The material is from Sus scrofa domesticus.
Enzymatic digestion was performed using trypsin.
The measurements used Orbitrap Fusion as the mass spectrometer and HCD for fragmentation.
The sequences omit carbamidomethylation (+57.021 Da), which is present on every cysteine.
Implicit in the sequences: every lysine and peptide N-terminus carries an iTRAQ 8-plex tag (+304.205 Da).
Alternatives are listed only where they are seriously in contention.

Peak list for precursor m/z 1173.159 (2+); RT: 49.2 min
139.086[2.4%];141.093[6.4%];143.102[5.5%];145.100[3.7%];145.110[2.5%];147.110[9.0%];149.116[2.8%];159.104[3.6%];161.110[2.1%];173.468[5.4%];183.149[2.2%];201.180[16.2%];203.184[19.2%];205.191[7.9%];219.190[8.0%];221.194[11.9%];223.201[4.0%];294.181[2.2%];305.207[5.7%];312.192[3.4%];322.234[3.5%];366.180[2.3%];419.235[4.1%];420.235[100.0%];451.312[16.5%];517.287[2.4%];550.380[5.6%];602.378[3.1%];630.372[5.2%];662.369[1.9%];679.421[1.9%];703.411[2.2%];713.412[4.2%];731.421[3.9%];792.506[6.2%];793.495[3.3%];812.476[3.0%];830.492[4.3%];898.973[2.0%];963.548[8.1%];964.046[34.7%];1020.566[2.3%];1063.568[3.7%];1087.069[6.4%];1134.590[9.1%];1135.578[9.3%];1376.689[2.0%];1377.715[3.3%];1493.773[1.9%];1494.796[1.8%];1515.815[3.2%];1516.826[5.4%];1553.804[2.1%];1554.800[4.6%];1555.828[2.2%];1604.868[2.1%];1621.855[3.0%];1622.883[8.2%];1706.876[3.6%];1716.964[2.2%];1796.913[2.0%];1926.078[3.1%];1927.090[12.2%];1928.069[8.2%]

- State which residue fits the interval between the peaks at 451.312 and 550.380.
  The peaks are 99.068 apart, matching valine (V) with residue mass 99.068.

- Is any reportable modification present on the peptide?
  No.

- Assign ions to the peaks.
  305.207 is tag ion | 420.235 is b1 | 451.312 is y1 | 517.287 is b2 | 550.380 is y2 | 602.378 is a3 | 630.372 is b3 | 679.421 is y3 | 713.412 is b4-H2O | 731.421 is b4 | 792.506 is y4 | 812.476 is b5-H2O | 830.492 is b5 | 963.548 is y14++ | 1515.815 is y10 | 1516.826 is y10 iso1 | 1553.804 is b11 | 1926.078 is y14

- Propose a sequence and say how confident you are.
  DPITVPERPEDLEVK (0.99)

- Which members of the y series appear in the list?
  y1, y2, y3, y4, y10 and y14.